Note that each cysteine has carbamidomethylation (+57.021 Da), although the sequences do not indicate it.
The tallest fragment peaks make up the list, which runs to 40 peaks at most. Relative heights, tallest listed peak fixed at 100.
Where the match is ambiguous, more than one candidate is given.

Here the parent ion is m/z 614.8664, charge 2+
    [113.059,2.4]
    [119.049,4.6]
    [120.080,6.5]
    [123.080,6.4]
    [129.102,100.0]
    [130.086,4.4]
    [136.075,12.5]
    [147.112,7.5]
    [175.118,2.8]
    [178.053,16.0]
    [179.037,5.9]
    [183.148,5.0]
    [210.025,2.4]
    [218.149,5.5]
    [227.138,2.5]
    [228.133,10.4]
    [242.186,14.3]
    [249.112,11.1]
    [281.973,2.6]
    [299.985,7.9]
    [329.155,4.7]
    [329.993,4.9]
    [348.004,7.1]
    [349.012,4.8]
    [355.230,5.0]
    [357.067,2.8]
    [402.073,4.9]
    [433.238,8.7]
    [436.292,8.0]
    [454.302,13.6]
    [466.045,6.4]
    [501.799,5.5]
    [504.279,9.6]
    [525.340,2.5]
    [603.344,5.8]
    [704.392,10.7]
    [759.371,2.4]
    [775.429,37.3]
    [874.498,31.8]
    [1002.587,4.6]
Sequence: [Acetyl]-ALKVATVAGSAAK
Est. probability: 0.99
Could also be: none close
PTMs: acetylation on the N-terminus; Explained intensity: 66%; Bond coverage: 9 of 12; Protein: Isocitrate dehydrogenase [NAD] subunit gamma, mitochondrial (IDH3G, P51553); Residues: 2-14; Organism: Homo sapiens; Precursor neutral mass: 1227.718 Da
Annotated peaks:
129.102 y1-H2O
130.086 y1-NH3
147.112 y1
218.149 y2
227.138 b2
228.133 int(VAG)
355.230 b3
433.238 y5
436.292 b4-H2O
454.302 b4
501.799 y11^2+
504.279 y6
525.340 b5
603.344 y7
704.392 y8
775.429 y9
874.498 y10
1002.587 y11

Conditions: The specimen is from Homo sapiens. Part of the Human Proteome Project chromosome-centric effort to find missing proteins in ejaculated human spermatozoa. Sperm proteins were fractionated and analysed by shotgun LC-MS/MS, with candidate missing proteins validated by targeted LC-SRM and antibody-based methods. Conditions of this sample: material: ejaculated spermatozoa. Cleaved with trypsin. Precursor fragmentation: HCD.